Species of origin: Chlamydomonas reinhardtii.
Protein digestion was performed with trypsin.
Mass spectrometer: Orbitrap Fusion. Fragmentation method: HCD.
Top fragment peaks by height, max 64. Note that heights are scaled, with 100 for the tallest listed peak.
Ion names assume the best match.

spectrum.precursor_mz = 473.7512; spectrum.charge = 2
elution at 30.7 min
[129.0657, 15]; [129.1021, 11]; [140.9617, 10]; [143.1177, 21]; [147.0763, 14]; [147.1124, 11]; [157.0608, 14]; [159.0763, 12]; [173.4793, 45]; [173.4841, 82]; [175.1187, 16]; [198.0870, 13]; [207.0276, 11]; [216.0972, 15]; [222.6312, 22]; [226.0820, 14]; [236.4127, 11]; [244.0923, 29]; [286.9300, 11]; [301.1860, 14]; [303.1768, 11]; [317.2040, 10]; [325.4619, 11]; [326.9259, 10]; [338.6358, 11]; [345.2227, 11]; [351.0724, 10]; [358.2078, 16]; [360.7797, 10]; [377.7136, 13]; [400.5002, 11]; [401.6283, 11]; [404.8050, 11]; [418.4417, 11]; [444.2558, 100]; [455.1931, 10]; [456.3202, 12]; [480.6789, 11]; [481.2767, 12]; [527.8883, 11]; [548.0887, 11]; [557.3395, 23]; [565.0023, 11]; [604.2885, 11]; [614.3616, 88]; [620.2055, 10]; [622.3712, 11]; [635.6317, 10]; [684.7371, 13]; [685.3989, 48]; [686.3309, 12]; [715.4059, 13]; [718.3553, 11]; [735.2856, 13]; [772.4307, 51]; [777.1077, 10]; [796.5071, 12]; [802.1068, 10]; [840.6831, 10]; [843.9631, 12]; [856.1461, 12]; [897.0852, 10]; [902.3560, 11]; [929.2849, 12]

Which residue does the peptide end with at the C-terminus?
Arginine, i.e. R.

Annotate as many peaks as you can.
- a2, 147.08
- b2-H2O, 157.06
- y1, 175.12
- SAG-H2O internal, 198.09
- SAG internal, 216.10
- b3-H2O, 244.09
- y8-H2O 2+, 377.71
- y4, 444.26
- y5, 557.34
- y6, 614.36
- y7, 685.40
- y8, 772.43

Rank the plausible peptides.
  SSSAGLPTAR 0.99

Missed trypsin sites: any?
The peptide contains none.

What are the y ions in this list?
y1, y4, y5, y6, y7 and y8.